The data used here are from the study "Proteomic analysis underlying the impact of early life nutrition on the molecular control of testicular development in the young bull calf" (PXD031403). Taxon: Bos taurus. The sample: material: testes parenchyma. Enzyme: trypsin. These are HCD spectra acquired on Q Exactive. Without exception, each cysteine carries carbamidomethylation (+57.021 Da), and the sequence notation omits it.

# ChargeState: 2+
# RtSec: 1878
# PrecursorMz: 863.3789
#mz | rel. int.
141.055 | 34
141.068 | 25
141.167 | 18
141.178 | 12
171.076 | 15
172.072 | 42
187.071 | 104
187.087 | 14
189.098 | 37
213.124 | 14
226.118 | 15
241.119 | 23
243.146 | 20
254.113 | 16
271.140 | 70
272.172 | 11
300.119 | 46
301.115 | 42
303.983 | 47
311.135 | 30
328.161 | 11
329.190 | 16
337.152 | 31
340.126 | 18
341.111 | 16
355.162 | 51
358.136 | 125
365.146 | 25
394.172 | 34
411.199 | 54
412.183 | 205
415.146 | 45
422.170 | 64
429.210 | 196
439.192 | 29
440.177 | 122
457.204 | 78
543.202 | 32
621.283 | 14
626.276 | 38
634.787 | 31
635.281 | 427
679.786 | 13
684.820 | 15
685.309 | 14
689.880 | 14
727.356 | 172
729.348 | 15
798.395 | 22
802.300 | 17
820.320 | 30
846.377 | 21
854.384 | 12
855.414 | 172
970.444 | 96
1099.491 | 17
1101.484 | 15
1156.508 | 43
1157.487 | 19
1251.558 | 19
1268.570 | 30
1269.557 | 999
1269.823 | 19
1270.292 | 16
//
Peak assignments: 1269.557 y13, 635.281 y13++, 429.210 a5, 727.356 y7, 855.414 y9, 358.136 b4, 440.177 b5-NH3, 187.071 b2, 970.444 y10, 457.204 b5, 271.140 internal NGV, 300.119 internal P[Oxidation]GE, 415.146 internal P[Oxidation]GED, 1156.508 y12, 301.115 b3, 172.072 internal NG, 626.276 y13-H2O++, 543.202 internal P[Oxidation]GEDGA, 439.192 b5-H2O, 798.395 y8, 340.126 b4-H2O, 1099.491 y11, 329.190 y3, 341.111 b4-NH3, 684.820 y14++, 171.076 internal P[Oxidation]G, 213.124 internal VP[Oxidation], 854.384 parent-H2O++, 272.172 y2
Proposed peptides: {"GENGVP[Oxidation]GEDGAP[Oxidation]GPMGPR": "favoured", "GENGVP[Oxidation]GEDGAPGPM[Oxidation]GPR": "outside chance"}
Positional isomers that this scan does not fully resolve.
From protein: Collagen alpha-1(III) chain (COL3A1, P04258); Residues: 129-146